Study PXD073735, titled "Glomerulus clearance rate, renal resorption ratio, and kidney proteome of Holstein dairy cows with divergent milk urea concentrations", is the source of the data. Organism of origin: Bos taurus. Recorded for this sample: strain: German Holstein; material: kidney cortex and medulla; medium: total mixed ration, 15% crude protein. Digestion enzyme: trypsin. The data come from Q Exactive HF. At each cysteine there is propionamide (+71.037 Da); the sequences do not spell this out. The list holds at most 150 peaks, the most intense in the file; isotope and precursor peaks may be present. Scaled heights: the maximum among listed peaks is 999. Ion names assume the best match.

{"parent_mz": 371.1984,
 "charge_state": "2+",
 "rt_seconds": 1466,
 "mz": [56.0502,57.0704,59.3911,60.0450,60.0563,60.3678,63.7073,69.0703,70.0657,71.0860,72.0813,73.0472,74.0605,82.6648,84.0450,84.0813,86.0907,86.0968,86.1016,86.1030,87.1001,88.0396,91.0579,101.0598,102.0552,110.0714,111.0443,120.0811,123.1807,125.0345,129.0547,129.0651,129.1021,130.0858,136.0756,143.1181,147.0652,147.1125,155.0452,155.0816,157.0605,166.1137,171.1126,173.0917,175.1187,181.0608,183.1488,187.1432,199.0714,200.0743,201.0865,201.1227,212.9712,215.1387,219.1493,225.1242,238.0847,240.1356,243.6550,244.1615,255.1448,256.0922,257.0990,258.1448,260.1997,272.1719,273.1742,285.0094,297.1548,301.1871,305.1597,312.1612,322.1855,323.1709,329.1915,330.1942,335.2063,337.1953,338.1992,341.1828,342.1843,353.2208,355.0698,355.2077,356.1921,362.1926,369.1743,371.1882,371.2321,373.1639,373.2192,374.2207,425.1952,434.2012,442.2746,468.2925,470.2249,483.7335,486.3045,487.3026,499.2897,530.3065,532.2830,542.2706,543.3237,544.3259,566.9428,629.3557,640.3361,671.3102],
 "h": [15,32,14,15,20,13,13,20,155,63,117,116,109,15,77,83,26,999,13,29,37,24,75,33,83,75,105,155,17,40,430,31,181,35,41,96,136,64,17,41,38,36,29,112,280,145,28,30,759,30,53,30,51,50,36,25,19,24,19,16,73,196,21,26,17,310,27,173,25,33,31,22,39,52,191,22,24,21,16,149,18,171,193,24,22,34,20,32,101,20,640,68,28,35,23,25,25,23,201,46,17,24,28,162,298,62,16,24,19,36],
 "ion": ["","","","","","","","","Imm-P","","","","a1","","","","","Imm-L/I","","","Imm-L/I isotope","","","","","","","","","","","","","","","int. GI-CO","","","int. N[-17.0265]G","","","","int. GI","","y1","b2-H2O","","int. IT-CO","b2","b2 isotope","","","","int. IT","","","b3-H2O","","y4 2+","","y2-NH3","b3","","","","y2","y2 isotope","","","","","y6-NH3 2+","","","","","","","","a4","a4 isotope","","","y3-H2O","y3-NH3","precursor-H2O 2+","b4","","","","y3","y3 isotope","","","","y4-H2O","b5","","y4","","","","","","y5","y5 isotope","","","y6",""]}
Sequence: TN[-17.0265]GITPR
How sure: 0.75
Close rivals: something else, 0.25